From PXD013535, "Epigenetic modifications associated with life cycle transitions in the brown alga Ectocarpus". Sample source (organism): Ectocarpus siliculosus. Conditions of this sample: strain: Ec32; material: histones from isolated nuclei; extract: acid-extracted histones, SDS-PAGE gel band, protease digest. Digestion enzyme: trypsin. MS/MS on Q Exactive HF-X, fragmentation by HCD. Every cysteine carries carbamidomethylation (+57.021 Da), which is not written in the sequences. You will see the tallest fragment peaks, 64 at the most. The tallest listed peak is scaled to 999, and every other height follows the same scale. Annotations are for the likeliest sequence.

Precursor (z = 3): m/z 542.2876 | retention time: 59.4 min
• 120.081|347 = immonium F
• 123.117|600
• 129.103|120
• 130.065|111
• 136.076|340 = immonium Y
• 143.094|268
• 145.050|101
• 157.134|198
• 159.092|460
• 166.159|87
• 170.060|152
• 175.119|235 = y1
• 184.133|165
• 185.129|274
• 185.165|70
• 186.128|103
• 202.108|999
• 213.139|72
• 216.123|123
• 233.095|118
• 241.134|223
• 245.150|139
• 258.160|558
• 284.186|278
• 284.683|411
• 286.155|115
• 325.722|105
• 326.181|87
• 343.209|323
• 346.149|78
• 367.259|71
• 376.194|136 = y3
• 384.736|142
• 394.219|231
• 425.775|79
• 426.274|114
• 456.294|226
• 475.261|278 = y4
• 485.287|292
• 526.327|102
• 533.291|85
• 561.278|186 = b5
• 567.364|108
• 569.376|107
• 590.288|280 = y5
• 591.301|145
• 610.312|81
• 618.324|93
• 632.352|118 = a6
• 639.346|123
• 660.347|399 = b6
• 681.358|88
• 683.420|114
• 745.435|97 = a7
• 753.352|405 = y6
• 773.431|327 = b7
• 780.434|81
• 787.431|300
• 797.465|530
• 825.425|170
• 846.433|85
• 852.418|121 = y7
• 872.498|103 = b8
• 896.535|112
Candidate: RAEGFVLVYDVSNR
Confidence in the match: 99%
Monoisotopic mass: 1623.8369 Da | Mass error: +2.5 ppm | Intensity explained: 26% | Bond coverage: 8 of 13 | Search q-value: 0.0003 | From protein: Rab8D, RAB family GTPase (Rab8D, D7FJP9) | Taxon: Ectocarpus siliculosus
Probably mixed in: WVNNLLPAR, charge 2, m/z 541.81; its peaks: b2 286.155, y3 343.209, y4 456.294, y5 569.376, y6 683.420, y7 797.465, y8 896.535